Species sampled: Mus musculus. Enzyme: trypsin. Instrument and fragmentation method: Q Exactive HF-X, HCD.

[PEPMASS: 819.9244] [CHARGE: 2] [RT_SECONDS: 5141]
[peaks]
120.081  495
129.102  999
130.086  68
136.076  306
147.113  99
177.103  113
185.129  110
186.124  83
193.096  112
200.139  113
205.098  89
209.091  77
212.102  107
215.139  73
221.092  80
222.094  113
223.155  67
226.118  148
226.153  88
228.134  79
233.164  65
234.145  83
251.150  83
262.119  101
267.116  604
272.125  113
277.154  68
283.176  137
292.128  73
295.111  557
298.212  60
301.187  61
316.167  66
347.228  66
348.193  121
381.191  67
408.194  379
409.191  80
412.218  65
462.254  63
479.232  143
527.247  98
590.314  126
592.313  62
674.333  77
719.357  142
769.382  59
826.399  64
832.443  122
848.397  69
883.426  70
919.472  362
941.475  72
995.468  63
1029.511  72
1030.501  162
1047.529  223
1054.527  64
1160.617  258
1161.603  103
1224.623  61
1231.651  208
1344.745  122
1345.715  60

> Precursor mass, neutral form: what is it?
The m/z less the proton mass (1.00728), all multiplied by 2, is 1637.834 Da.

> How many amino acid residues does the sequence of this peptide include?
The peptide is 14 residues long.

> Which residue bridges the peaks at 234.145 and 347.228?
Taking the difference yields 113.083, in agreement with leucine or isoleucine (L/I), residue mass 113.084.

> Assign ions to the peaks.
147.113 [y1 +K], 234.145 [y2 +S], 347.228 [y3 +L], 462.254 [y4 +D], 590.314 [y5 +Q], 719.357 [y6 +E], 832.443 [y7 +L], 919.472 [y8 +S], 1047.529 [y9 +Q], 1160.617 [y10 +L], 1231.651 [y11 +A], 1344.745 [y12 +L], 295.111 [b2 +MY], 408.194 [b3 +L], 479.232 [b4 +A], 592.313 [b5 +L], 129.102 [y1-H2O], 130.086 [y1-NH3], 1029.511 [y9-H2O], 1030.501 [y9-NH3], 267.116 [a2], 185.129 [int(LA)], 277.154 [int(YL)], 298.212 [int(LAL)], 348.193 [int(YLA)], 136.076 [Imm-Y]

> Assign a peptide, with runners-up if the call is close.
MYLALQSLEQDLSK (99%)

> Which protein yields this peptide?
Mediator of RNA polymerase II transcription subunit 1 (Med1, Q925J9), residues 173 to 186.

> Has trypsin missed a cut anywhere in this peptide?
Count: 0.

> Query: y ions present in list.
y1, y2, y3, y4, y5, y6, y7, y8, y9, y10, y11 and y12.